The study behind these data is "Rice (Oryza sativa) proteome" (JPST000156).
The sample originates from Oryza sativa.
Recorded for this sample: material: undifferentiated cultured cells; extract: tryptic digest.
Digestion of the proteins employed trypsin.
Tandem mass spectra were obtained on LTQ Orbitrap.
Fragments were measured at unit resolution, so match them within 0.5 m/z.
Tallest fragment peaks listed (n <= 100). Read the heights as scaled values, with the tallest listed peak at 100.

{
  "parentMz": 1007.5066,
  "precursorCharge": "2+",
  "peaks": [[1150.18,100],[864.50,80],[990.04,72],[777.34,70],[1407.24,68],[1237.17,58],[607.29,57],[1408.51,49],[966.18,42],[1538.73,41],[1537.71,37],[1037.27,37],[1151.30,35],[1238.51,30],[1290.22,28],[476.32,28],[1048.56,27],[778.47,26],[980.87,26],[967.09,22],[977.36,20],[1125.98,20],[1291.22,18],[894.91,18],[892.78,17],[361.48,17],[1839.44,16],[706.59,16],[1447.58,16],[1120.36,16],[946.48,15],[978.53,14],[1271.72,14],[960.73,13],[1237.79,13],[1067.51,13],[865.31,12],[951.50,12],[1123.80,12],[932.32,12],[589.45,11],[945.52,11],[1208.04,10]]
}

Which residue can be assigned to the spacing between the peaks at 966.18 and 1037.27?
They sit 71.09 apart, and that matches alanine (A) (residue mass 71.04).

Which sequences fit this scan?
[+42.0106]-AADPAVASAVAAISAVMDWR
Estimated confidence: 99%

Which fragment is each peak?
864.50 -> y_7, 777.34 -> y_6, 607.29 -> y_4, 966.18 -> b_11, 1538.73 -> b_17, 1037.27 -> b_12, 476.32 -> y_3, 1048.56 -> y_9, 967.09 -> b_11 isotope, 977.36 -> y_8, 1447.58 -> y_14, 978.53 -> y_8 isotope, 1271.72 -> y_12-H2O, 1237.79 -> b_14, 865.31 -> y_7 isotope

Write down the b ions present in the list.
b11, b12, b14 and b17.

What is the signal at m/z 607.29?
What appears at m/z 607.29 is y_4, namely the last 4 residues (MDWR), charge 1+.

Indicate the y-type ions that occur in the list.
y3, y4, y6, y7, y8, y9 and y14.